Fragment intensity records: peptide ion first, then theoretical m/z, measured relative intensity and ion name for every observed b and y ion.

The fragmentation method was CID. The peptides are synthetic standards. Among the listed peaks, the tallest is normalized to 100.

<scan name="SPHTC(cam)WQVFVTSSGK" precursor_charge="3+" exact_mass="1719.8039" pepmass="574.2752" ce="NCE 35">
<masses>185.092 204.134 212.103 240.127 289.661 291.166 292.118 322.151 363.195 378.198 385.158 412.729 423.199 449.187 476.759 479.246 498.721 569.798 578.314 583.229 621.790 672.314 700.337 715.830 725.383 759.346 768.867 769.309 787.856 817.393 824.451 897.367 952.510 996.436 1138.589 1143.504</masses>
<heights>1 1 1 1 2 5 1 1 19 14 5 11 1 33 9 39 100 1 18 2 37 20 2 6 81 3 2 5 2 1 31 15 2 16 1 2</heights>
<annotation>"b2+" "y2+" "b4++" "y5++" "y6++" "y3+" "b5++" "b3+" "y7++" "y4+" "b6++" "y8++" "b4+" "b7++" "y9++" "y5+" "b8++" "y10++" "y6+" "b5+" "b10++" "b11++" "y12++" "b12++" "y7+" "b13++" "y13++" "b6+" "b14++" "y14++" "y8+" "b7+" "y9+" "b8+" "y10+" "b9+"</annotation>
</scan>

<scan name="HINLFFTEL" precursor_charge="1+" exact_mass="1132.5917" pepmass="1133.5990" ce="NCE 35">
<masses>365.193 478.277 509.261 625.346 656.329 769.413 772.414 873.462 883.456 996.540 1002.504</masses>
<heights>2 18 3 47 3 4 59 43 6 1 100</heights>
<annotation>"b3+" "b4+" "y4+" "b5+" "y5+" "y6+" "b6+" "b7+" "y7+" "y8+" "b8+"</annotation>
</scan>

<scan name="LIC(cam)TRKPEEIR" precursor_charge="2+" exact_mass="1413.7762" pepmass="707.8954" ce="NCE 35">
<masses>227.175 288.203 322.174 386.222 387.206 417.246 435.255 464.272 488.254 499.776 514.796 546.288 564.298 594.811 620.840 643.341 644.355 651.353 771.436 772.450 869.503 927.537 998.545 1028.585 1127.588 1188.615 1240.672</masses>
<heights>2 55 1 1 3 16 1 2 1 1 6 2 3 5 4 26 21 3 22 21 1 1 28 1 100 1 19</heights>
<annotation>"b2+" "y2+" "y5++" "y6++" "b3+" "y3+" "b7++" "y7++" "b4+" "b8++" "y8++" "y4+" "b9++" "y9++" "b10++" "y5+" "b5+" "y10++" "y6+" "b6+" "b7+" "y7+" "b8+" "y8+" "b9+" "y9+" "b10+"</annotation>
</scan>

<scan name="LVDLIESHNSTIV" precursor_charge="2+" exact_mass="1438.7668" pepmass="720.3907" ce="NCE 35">
<masses>213.160 231.170 328.187 332.218 335.680 379.196 419.250 441.271 454.248 500.259 511.269 533.293 554.355 554.785 605.309 614.314 661.851 663.849 670.352 683.397 757.384 770.429 886.427 907.488 999.511 1021.531 1108.563 1112.595 1209.611 1227.622 1322.695 1326.690</masses>
<heights>1 4 2 1 1 1 7 3 1 1 2 1 7 7 32 1 100 1 2 3 4 1 9 2 3 3 6 1 38 2 2 1</heights>
<annotation>"b2+" "y2+" "b3+" "y3+" "y6++" "y7++" "y4+" "b4+" "b8++" "y9++" "b9++" "y5+" "b5+" "b10++" "b11++" "y11++" "b12++" "y12++" "y6+" "b6+" "y7+" "b7+" "y8+" "b8+" "y9+" "b9+" "b10+" "y10+" "b11+" "y11+" "b12+" "y12+"</annotation>
</scan>

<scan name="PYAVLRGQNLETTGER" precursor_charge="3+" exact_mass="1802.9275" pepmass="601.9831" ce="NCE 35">
<masses>175.119 181.095 231.619 261.123 282.143 304.162 332.160 350.711 361.183 379.221 403.206 431.229 443.251 460.228 462.231 500.272 524.257 544.313 552.768 556.814 563.278 621.336 630.818 671.859 687.360 692.321 700.414 722.383 736.894 750.894 757.436 772.413 805.405 815.415 853.945 885.494 919.448 999.537 1047.506 1104.528 1112.621 1342.711</masses>
<heights>1 1 1 7 1 1 5 1 2 1 2 2 1 1 2 6 1 1 1 6 9 4 5 1 18 10 1 1 19 1 1 100 2 1 28 1 1 1 1 1 1 1</heights>
<annotation>"y1+" "y3++" "y4++" "b2+" "y5++" "y2+" "b3+" "b6++" "y3+" "b7++" "y7++" "b4+" "b8++" "y8++" "y4+" "b9++" "y9++" "b5+" "y10++" "b10++" "y5+" "b11++" "y11++" "b12++" "y12++" "y6+" "b6+" "b13++" "y13++" "b14++" "b7+" "y14++" "y7+" "b15++" "y15++" "b8+" "y8+" "b9+" "y9+" "y10+" "b10+" "b12+"</annotation>
</scan>

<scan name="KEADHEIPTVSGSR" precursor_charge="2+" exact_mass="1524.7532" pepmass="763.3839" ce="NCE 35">
<masses>258.145 262.151 319.172 329.182 352.190 406.204 412.201 444.209 473.254 505.273 511.251 541.783 560.785 581.268 599.297 604.301 606.321 634.815 676.328 699.336 703.373 710.310 816.457 823.394 920.447 945.500 1021.495 1082.559 1120.563 1197.586 1207.595 1264.617 1268.623 1351.649 1397.666</masses>
<heights>2 1 1 2 1 8 1 26 1 3 11 7 1 11 5 1 4 11 1 56 100 19 41 46 1 24 1 71 6 7 1 1 5 1 2</heights>
<annotation>"b2+" "y2+" "y3+" "b3+" "y7++" "y4+" "b7++" "b4+" "y9++" "y5+" "b9++" "y10++" "b10++" "b5+" "y11++" "b11++" "y6+" "y12++" "b13++" "y13++" "y7+" "b6+" "y8+" "b7+" "b8+" "y9+" "b9+" "y10+" "b10+" "y11+" "b11+" "b12+" "y12+" "b13+" "y13+"</annotation>
</scan>